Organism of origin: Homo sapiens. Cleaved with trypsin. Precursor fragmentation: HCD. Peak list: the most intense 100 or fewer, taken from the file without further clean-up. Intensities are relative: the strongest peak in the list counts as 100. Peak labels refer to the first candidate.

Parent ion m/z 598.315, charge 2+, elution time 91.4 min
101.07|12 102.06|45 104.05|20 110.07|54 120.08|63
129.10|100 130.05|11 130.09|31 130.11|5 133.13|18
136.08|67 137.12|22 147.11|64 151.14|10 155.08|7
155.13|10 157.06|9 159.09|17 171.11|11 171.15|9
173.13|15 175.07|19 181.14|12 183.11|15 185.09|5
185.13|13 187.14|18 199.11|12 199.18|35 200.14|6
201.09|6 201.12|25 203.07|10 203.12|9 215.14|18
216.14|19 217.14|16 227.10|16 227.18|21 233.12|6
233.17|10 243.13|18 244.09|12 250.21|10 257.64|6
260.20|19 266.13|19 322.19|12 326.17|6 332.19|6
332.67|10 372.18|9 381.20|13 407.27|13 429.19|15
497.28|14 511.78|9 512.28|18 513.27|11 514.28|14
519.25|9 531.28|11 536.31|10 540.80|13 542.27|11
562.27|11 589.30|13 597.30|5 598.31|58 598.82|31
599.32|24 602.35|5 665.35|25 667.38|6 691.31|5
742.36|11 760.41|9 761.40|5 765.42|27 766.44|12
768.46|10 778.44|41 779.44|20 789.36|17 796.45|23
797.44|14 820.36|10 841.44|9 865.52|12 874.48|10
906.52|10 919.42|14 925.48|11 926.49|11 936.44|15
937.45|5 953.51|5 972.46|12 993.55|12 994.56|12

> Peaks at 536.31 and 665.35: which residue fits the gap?
That is a gap of 129.04, so it matches glutamate (E) (residue mass 129.04).

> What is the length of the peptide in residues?
10 residues.

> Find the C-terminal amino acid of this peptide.
Lysine (K)

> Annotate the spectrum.
y1	147.11
y2	260.20
y3	407.27
y4	536.31
y5	665.35
y6	778.44
y7	906.52
y8	993.55
y8++	497.28
y9++	540.80
b2	203.07
b5	531.28
b7	789.36
b8	936.44
y1-H2O	129.10
y1-NH3	130.09
y6-NH3++	381.20
b5-H2O	513.27
b8-NH3	919.42
a2	175.07
parent-H2O++	589.30
parent++	598.31
LEE internal	372.18
LEEF internal	519.25
imm(E)	102.06
imm(F)	120.08
y1-H2O isotope	130.11
parent++ isotope	598.82
parent++ 2nd isotope	599.32
y6 isotope	779.44
b8 isotope	937.45
y8 isotope	994.56

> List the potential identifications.
1) DSSKLEEFIK, 99%

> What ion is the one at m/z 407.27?
m/z 407.27 = y3; the last 3 residues (FIK), charge 1+.

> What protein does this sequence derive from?
Vacuolar protein sorting-associated protein 11 homolog (VPS11, Q9H270), residues 466 to 475.

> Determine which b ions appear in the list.
b2, b5, b7 and b8.

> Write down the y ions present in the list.
y1, y2, y3, y4, y5, y6, y7, y8 and y9.